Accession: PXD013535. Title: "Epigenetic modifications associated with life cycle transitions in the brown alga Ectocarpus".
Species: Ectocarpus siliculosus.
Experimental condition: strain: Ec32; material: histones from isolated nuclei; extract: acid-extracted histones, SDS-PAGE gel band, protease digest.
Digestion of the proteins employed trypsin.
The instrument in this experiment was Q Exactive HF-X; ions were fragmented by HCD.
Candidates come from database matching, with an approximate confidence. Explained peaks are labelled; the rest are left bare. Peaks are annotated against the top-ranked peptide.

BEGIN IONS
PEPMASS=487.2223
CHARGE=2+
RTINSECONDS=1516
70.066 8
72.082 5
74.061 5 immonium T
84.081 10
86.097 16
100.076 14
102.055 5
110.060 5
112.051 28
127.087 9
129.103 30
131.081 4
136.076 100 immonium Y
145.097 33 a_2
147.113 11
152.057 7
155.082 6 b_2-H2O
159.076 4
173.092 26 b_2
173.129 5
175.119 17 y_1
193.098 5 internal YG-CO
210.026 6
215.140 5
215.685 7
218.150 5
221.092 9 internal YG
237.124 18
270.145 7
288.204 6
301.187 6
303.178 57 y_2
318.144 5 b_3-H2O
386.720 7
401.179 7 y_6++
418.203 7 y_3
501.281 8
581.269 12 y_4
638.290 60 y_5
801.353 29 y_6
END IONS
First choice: ATYGYDQR - 0.99
Calculated monoisotopic mass: 972.4301 Da; Intensity explained: 61%; Precursor neutral mass: 972.430 Da